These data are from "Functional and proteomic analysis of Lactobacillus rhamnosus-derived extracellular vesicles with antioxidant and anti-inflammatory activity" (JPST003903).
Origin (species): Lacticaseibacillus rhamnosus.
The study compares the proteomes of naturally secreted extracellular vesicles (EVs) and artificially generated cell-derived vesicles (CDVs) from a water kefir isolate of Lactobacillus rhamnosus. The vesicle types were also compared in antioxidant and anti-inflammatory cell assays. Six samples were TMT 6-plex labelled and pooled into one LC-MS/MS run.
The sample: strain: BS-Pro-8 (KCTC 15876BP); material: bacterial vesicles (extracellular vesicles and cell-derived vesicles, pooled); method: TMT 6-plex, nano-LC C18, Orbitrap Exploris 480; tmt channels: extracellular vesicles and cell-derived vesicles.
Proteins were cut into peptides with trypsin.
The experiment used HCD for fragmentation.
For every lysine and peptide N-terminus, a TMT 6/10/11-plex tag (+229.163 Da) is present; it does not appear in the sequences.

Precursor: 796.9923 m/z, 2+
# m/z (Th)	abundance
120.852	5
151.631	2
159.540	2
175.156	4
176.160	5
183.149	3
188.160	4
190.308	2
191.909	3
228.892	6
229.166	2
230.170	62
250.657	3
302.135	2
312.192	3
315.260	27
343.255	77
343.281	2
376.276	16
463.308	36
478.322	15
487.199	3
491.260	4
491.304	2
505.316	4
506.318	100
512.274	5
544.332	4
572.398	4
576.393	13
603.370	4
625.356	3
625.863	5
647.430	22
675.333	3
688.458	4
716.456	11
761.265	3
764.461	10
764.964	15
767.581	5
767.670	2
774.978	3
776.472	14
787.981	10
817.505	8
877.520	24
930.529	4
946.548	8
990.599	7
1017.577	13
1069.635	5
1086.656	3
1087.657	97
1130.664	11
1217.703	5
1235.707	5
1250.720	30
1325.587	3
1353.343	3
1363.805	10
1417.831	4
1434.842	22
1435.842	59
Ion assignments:
376.28	y1 +K
463.31	y2 +S
576.39	y3 +I
647.43	y4 +A
776.47	y5 +E
877.52	y6 +T
990.60	y7 +I
1087.66	y8 +P
544.33	y8^2+
1250.72	y9 +Y
625.86	y9^2+
343.26	b1 +L
506.32	b2 +Y
603.37	b3 +P
716.46	b4 +I
817.51	b5 +T
946.55	b6 +E
1017.58	b7 +A
1130.66	b8 +I
1217.70	b9 +S
315.26	a1
478.32	a2
688.46	a4
787.98	precursor-18^2+
302.14	internal-TEA
312.19	internal-PIT
512.27	internal-PITEA
625.36	internal-PITEAI
230.17	cleaved tag
Assignment: LYPITEAISK
Confidence in the match: firm, 99%
Elemental formula: C69[13C]8H127N13[15N]2O20
Theoretical neutral mass: 1591.9591 Da
Matched intensity: 74%
Order not fixed by the main ion series: none